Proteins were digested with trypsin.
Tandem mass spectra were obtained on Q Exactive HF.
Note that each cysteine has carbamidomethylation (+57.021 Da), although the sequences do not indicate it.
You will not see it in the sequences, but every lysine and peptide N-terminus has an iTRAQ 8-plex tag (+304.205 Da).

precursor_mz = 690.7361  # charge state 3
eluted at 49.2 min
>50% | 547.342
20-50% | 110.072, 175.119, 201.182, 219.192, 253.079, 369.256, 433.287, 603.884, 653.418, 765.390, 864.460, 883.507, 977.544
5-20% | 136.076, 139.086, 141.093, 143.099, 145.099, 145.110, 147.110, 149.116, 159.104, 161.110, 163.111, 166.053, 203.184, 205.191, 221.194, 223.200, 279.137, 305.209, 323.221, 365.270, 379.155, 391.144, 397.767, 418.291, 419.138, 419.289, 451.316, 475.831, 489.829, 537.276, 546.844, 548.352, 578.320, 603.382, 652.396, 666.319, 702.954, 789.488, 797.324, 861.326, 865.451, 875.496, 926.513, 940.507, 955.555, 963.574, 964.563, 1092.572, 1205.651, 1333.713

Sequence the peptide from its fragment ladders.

The precursor is at m/z 690.7361, its charge is 3+, and its neutral mass is 2069.186 Da.

The y ladder begins at 19.018 (water plus a proton) and is read from the C-terminus:
y1 175.119: +156.101 = R
y ion 537.276: +362.157 = unidentified residues
y ion 666.319: +129.043 = E
y ion 765.390: +99.071 = V
y ion 864.460: +99.070 = V
y ion 977.544: +113.084 = L/I
y ion 1092.572: +115.028 = D
y ion 1205.651: +113.079 = L/I
y ion 1333.713: +128.062 = a gap, perhaps Q, or A + G
Beyond the last y ion, up to the whole peptide (MH+): 736.48 = K(+304.21) with the terminal +304.21

Together the steps give K<gap 128.062>LDLVVE<gap 362.157>R, with each open stretch written as its mass. I and L are not distinguished.

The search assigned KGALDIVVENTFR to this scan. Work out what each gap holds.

The gap of 128.062 is GA, calculated 128.059.
The gap of 362.157 is NTF, calculated 362.159.
Calculated mass 2069.209 Da; observed 2069.186 Da.

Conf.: very likely
Matched peaks: 175.119: y1 +R; 537.276: y4 +NTF; 666.319: y5 +E; 765.390: y6 +V; 864.460: y7 +V; 977.544: y8 +I; 1092.572: y9 +D; 1205.651: y10 +L; 1333.713: y12 +GA; 369.256: b1++ +K; 397.767: b2++ +G; 433.287: b3++ +A; 489.829: b4++ +L; 547.342: b5++ +D; 603.884: b6++ +I; 653.418: b7++ +V; 702.954: b8++ +V; 305.209: tag ion